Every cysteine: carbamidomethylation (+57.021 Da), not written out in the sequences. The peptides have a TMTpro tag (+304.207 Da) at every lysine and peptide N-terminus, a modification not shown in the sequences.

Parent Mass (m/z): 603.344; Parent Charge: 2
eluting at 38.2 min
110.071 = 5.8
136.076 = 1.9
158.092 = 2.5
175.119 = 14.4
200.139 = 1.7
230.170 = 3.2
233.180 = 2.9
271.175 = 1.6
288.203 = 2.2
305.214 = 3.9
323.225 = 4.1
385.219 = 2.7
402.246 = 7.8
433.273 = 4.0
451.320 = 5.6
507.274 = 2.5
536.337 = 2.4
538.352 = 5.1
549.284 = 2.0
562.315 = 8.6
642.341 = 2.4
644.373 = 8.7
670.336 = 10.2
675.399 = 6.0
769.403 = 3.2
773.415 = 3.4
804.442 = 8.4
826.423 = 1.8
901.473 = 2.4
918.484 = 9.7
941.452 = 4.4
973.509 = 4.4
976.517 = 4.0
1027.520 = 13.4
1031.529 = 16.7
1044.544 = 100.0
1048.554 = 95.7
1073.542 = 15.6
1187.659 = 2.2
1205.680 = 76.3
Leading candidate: QELENIR (confidence 0.90) / QELENLR (confidence 0.10)
PTMs: only the fixed ones
Molecular formula: C45[13C]7H89N13[15N]2O17
Monoisotopic mass: 1204.6736 Da
Intensity explained: 34%
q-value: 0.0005
Precursor neutral mass: 1204.673 Da
Order not shown by the fragments: none
Interpreted peaks (top candidate): 158.092 -> y1-NH3+ | 175.119 -> y1+ | 271.175 -> y2-NH3+ | 288.203 -> y2+ | 305.214 -> whole tag | 385.219 -> y3-NH3+ | 402.246 -> y3+ | 433.273 -> b1+ | 562.315 -> b2+ | 644.373 -> y5+ | 675.399 -> b3+ | 773.415 -> y6+ | 804.442 -> b4+ | 918.484 -> b5+ | 1205.680 -> parent+

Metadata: Taxon: Rattus norvegicus. Proteins were proteolysed with trypsin. Tandem mass spectra were obtained on Q Exactive HF.